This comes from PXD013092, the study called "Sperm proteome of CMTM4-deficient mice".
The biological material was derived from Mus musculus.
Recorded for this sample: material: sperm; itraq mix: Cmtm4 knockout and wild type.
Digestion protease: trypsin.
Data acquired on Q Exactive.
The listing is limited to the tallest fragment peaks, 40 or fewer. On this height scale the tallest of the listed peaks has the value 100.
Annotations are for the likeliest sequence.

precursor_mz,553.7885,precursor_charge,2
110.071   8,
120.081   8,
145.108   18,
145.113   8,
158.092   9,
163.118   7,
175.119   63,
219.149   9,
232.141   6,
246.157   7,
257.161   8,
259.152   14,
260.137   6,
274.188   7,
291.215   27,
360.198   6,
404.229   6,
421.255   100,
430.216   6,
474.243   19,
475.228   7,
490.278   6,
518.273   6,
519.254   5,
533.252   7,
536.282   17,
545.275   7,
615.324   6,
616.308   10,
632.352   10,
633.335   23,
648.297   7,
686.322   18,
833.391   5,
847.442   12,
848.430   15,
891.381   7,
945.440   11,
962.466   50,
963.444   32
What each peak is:
175.119 y1 +R
274.188 y2 +V
421.255 y3 +F
536.282 y4 +D
633.335 y5 +P
848.430 y8 +GAS
259.152 b1 +(+144.10)-N
474.243 b4 +GAS
686.322 b6 +PD
833.391 b7 +F
158.092 y1-NH3
257.161 y2-NH3
404.229 y3-NH3
518.273 y4-H2O
519.254 y4-NH3
615.324 y5-H2O
616.308 y5-NH3
545.275 prec-NH3^2
120.081 imm F
145.108 whole tag
What it could be: {"(+144.10)-NGASPDFVR": 0.75}
Precursor neutral mass: 1105.562 Da